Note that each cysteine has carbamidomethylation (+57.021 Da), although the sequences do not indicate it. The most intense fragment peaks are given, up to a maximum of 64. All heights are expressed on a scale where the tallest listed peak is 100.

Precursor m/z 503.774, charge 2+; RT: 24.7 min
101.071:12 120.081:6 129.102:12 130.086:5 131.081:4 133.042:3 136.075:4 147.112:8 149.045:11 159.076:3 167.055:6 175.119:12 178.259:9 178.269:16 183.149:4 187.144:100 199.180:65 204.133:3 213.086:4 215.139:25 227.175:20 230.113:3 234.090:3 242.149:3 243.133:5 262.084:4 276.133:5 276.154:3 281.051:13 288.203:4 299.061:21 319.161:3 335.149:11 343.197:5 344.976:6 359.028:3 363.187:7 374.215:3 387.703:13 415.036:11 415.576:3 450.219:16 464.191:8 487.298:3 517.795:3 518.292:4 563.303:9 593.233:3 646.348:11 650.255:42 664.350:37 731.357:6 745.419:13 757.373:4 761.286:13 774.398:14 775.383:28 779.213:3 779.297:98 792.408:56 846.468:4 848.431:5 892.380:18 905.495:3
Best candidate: TLQTLSSEK [99%]
Mods: none
Molecular formula: C42H75N11O17
Intensity explained: 41%
Bonds covered: 8 of 8
Identified fragments:
101.071 12 imm Q
120.081 6 ?
129.102 12 y1-H2O
130.086 5 y1-NH3
131.081 4 ?
133.042 3 ?
136.075 4 ?
147.112 8 y1
149.045 11 ?
159.076 3 ?
167.055 6 ?
175.119 12 ?
178.259 9 ?
178.269 16 ?
183.149 4 ?
187.144 100 a2
199.180 65 ?
204.133 3 ?
213.086 4 ?
215.139 25 b2
227.175 20 ?
230.113 3 ?
234.090 3 ?
242.149 3 ?
243.133 5 ?
262.084 4 ?
276.133 5 ?
276.154 3 y2
281.051 13 ?
288.203 4 ?
299.061 21 ?
319.161 3 ?
335.149 11 ?
343.197 5 b3
344.976 6 ?
359.028 3 ?
363.187 7 y3
374.215 3 ?
387.703 13 y7-H2O(2+)
415.036 11 ?
415.576 3 ?
450.219 16 y4
464.191 8 ?
487.298 3 ?
517.795 3 ?
518.292 4 ?
563.303 9 y5
593.233 3 ?
646.348 11 ?
650.255 42 ?
664.350 37 y6
731.357 6 ?
745.419 13 ?
757.373 4 ?
761.286 13 ?
774.398 14 y7-H2O
775.383 28 y7-NH3
779.213 3 ?
779.297 98 ?
792.408 56 y7
846.468 4 ?
848.431 5 ?
892.380 18 ?
905.495 3 y8
Another precursor seems to contribute: LLEGEECR/2 at m/z 503.24, with y1 175.12, b2 227.18, y2 335.15, y3 464.19, y4 593.23, y5 650.26, y6 779.30, y7 892.38

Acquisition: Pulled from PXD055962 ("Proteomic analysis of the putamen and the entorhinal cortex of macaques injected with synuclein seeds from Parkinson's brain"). The sample: organism: Papio (baboon). The proteins underwent trypsin digestion. Instrument: Orbitrap Fusion Lumos (fragmentation by HCD).